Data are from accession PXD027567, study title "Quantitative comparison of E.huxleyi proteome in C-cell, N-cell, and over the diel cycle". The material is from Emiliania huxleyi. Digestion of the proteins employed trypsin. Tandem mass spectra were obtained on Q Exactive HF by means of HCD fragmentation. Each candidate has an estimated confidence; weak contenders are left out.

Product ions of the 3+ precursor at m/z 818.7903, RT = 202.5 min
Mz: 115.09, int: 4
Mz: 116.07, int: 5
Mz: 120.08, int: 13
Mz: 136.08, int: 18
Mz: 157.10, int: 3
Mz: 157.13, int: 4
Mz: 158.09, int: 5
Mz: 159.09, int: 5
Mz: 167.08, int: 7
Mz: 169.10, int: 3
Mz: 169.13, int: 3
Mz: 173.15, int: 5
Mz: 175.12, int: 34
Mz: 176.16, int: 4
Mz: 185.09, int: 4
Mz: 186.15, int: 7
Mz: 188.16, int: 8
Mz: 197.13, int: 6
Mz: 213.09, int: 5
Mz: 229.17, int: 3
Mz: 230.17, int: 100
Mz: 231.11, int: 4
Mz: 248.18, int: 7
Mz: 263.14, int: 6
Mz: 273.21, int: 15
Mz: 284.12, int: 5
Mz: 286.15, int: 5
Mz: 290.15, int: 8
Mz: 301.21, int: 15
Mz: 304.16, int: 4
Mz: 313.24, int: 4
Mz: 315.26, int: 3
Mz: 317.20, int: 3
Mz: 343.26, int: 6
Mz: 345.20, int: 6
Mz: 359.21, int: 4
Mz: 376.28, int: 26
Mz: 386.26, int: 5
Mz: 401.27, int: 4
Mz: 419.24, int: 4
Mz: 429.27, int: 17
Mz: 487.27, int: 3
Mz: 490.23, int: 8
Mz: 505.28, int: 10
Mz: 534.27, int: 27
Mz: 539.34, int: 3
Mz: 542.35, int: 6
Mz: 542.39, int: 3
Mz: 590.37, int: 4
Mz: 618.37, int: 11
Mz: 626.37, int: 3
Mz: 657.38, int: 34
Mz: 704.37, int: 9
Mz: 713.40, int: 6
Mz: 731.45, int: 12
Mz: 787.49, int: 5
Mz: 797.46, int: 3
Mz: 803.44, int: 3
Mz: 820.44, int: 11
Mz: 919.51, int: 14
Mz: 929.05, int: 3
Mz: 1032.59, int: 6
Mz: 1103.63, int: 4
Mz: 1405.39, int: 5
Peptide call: [+229.1629]-AQLDYVLALK[+229.1629]PADFM[+15.9949]ER (99%)
Chemical formula: C106[13C]8H182N24[15N]2O31S
Monoisotopic mass: 2453.3394 Da
Share of listed intensity explained: 60%
Bonds covered: 12 of 16
Observed mass: 2453.349 Da
Fragment ions:
  175.12 y1 +R
  304.16 y2 +E
  301.21 b1 +[+229.1629]-A
  429.27 b2 +Q
  542.35 b3 +L
  657.38 b4 +D
  820.44 b5 +Y
  919.51 b6 +V
  1032.59 b7 +L
  1103.63 b8 +A
  787.49 b10^2 +LK[+229.1629]
  929.05 b13^2 +PAD
  158.09 y1-NH3
  286.15 y2-H2O
  534.27 y4-CH4SO
  273.21 a1
  401.27 a2
  797.46 precursor-CH4SO^3
  284.12 internal PAD
  542.39 internal ALK[+229.1629]
  120.08 immonium F
  136.08 immonium Y
  230.17 whole tag